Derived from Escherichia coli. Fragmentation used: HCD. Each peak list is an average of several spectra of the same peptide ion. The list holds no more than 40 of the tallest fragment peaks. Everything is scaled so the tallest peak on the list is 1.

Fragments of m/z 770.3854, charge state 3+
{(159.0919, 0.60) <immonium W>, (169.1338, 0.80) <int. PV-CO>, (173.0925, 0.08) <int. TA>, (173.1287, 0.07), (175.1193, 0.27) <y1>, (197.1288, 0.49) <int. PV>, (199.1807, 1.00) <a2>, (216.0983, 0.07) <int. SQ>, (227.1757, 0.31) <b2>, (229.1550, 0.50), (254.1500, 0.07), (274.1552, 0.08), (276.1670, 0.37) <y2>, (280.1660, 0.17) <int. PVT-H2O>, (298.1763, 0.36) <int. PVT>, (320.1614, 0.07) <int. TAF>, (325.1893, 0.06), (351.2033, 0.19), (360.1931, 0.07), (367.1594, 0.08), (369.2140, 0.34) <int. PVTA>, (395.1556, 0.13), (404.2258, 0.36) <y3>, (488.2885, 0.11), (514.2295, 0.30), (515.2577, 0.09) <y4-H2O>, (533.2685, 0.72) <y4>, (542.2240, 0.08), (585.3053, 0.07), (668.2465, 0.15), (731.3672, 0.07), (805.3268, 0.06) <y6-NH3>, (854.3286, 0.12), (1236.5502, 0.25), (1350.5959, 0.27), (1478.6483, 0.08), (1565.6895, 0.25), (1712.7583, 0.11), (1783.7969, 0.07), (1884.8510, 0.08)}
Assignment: IIPVTAFSQNCSLIWCEQTR, 90%
Elemental formula: C102H161N27O30S2 | Calculated mass: 2308.1344 Da | Intensity explained: 65% | Bonds covered: 5 of 19 | Taxon: Escherichia coli